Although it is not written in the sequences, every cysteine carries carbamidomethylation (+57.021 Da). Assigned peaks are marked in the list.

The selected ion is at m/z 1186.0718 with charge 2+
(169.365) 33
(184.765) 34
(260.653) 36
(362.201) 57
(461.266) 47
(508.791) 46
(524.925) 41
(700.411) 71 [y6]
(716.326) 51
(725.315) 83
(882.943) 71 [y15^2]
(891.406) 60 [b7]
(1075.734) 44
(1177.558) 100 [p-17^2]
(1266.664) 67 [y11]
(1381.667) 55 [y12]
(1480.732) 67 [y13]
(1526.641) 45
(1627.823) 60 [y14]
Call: SLENYHFVDEHGKDQGINIR (very likely)
Formula: C103H155N31O34
Explained intensity: 52%
Backbone bonds with an ion: 6 of 19
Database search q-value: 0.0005
Protein: Clathrin interactor 1 (CLINT1, Q14677)
Residues: 110-129
Taxon: Homo sapiens
Measured neutral mass: 2370.129 Da
Order not fixed by the main ion series: S1-Y5, E10-D14, Q15-R20

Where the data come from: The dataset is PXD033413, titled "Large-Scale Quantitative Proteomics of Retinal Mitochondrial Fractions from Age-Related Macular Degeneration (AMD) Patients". Taxonomy: Homo sapiens. Sample conditions: material: retinal pigment epithelium, organelle-enriched fraction; clinical group: early AMD (Minnesota Grading System stage 2). The protease here was trypsin. Spectra from Orbitrap Fusion Lumos.